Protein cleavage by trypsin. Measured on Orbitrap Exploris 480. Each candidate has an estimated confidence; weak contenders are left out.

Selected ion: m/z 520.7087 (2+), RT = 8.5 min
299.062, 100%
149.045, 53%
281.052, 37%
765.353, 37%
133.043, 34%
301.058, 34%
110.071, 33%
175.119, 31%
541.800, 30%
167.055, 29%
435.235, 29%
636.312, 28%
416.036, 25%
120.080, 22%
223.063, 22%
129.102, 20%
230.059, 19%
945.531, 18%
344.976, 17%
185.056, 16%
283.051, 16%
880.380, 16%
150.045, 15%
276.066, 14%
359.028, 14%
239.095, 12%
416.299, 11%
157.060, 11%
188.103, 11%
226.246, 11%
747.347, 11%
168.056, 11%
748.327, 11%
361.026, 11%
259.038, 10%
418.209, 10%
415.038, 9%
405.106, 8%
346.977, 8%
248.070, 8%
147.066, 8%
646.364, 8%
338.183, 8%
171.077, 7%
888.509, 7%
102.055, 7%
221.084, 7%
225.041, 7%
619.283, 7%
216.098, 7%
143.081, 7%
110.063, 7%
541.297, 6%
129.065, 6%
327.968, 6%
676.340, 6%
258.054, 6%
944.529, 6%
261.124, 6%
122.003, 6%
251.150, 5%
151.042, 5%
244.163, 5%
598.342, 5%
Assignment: C[Carbamidomethyl]DENSPYR (almost certain, 99%)
Calculated monoisotopic mass: 1039.4029 Da
Precursor mass error: -0.1 ppm
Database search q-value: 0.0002
Assigned peaks:
| m/z | ion |
|---|---|
| 765.353 | y6 |
| 133.043 | a1 |
| 175.119 | y1 |
| 435.235 | y3 |
| 636.312 | y5 |
| 880.380 | y7 |
| 276.066 | b2 |
| 747.347 | y6-H2O |
| 748.327 | y6-NH3 |
| 418.209 | y3-NH3 |
| 405.106 | b3 |
| 248.070 | a2 |
| 338.183 | y2 |
| 102.055 | E immonium |
| 619.283 | y5-NH3 |
| 258.054 | b2-H2O |